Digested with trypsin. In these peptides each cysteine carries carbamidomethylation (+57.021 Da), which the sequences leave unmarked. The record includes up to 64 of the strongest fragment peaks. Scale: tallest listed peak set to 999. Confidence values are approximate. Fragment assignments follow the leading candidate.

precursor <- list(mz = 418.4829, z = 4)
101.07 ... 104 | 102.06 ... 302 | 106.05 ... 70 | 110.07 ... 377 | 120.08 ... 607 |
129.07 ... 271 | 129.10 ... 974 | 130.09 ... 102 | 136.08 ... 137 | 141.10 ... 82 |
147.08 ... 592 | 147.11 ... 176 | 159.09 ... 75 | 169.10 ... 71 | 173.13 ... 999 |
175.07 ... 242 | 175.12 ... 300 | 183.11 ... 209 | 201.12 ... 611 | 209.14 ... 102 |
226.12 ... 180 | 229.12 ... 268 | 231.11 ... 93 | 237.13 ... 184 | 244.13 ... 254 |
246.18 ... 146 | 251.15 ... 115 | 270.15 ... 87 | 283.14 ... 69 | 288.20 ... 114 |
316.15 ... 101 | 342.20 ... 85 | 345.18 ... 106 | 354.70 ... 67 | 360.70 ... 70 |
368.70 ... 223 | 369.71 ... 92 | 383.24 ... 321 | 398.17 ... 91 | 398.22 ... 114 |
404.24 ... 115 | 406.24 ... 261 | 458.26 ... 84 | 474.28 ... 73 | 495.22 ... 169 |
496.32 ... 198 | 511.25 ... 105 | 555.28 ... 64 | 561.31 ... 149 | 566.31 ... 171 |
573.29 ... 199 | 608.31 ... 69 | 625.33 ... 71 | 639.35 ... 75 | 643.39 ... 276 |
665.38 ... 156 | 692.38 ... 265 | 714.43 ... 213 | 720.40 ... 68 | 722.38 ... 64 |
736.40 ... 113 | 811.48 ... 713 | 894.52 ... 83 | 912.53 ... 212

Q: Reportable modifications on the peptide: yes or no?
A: No, there is none to report.

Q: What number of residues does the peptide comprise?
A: Peptide length = 15 residues.

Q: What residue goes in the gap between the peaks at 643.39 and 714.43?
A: The step is 71.04; alanine (A) has residue mass 71.04 and matches it.

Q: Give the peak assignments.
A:
| m/z | ion |
|---|---|
| 147.11 | y1 +K |
| 246.18 | y2 +V |
| 383.24 | y3 +H |
| 496.32 | y4 +L |
| 643.39 | y5 +F |
| 714.43 | y6 +A |
| 811.48 | y7 +P |
| 406.24 | y7 2+ |
| 912.53 | y8 +T |
| 692.38 | y12 2+ |
| 175.07 | b2 +SS |
| 129.10 | y1-H2O |
| 130.09 | y1-NH3 |
| 894.52 | y8-H2O |
| 270.15 | b3-H2O |
| 147.08 | a2 |
| 316.15 | int. SLD |
| 342.20 | int. LDL |
| 345.18 | int. DKT |
| 398.22 | int. FLH |
| 458.26 | int. LDKT |
| 566.31 | int. PAFLH |
| 665.38 | int. PAFLHV |
| 110.07 | imm. H |
| 120.08 | imm. F |

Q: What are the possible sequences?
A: SSLDLDKTPAFLHVK [0.99]

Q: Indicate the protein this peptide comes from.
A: Nebulette (Nebl, Q0II04), residues 352 to 366.

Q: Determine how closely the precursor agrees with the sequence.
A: Calc. m/z 418.4833, error -0.9 ppm.